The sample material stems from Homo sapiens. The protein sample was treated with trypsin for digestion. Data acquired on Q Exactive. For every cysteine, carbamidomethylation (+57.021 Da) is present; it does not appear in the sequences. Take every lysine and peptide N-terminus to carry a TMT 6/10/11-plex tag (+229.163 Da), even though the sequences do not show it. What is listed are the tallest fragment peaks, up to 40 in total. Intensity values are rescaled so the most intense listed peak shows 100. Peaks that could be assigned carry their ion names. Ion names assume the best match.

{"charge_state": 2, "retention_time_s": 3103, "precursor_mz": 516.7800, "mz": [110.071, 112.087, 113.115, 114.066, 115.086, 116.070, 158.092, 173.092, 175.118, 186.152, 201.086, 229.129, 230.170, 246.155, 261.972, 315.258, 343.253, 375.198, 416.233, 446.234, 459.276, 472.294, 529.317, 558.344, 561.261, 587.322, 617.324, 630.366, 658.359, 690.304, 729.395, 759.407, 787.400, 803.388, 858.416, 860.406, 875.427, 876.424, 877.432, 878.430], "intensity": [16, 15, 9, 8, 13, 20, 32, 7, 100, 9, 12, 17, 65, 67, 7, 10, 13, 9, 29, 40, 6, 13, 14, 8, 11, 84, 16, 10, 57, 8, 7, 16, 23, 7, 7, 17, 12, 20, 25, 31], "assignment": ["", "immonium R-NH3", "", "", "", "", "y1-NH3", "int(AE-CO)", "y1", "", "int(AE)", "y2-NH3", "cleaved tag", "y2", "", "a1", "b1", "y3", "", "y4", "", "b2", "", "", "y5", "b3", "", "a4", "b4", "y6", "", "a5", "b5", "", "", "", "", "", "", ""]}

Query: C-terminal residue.
R, that is, arginine.

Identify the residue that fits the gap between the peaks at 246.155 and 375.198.
Observed difference: 129.043. Matching residue: glutamate (E). Residue mass: 129.043.

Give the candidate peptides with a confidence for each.
LEDAEAR (98%)